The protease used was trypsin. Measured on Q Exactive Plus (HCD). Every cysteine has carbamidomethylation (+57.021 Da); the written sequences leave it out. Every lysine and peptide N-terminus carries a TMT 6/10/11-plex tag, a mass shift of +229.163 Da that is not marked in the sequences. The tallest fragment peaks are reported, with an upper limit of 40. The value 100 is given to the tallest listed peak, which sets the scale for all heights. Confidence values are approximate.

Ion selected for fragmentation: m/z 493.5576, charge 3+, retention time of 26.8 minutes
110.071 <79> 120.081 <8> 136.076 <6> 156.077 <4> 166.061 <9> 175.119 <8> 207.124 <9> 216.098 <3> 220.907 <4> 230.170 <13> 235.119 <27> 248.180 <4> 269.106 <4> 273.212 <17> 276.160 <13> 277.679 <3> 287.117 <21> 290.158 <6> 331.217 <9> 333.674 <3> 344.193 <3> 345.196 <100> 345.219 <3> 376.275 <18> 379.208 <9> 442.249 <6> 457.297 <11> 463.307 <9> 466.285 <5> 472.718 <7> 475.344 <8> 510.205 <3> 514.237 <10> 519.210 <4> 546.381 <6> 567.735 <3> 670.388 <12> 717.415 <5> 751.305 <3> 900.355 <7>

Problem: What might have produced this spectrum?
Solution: DPHSYDTFHM
Estimated probability: 99%

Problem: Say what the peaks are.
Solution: y2 = 287.117 | y7 = 900.355 | y8++ = 519.210 | y9++ = 567.735 | b1 = 345.196 | b2 = 442.249 | b3++ = 290.158 | b4++ = 333.674 | b6++ = 472.718 | y2-H2O = 269.106 | y8-H2O++ = 510.205 | b7-H2O++ = 514.237 | int. PH-CO = 207.124 | int. PH = 235.119 | imm(H) = 110.071 | imm(F) = 120.081 | imm(Y) = 136.076 | cleaved tag = 230.170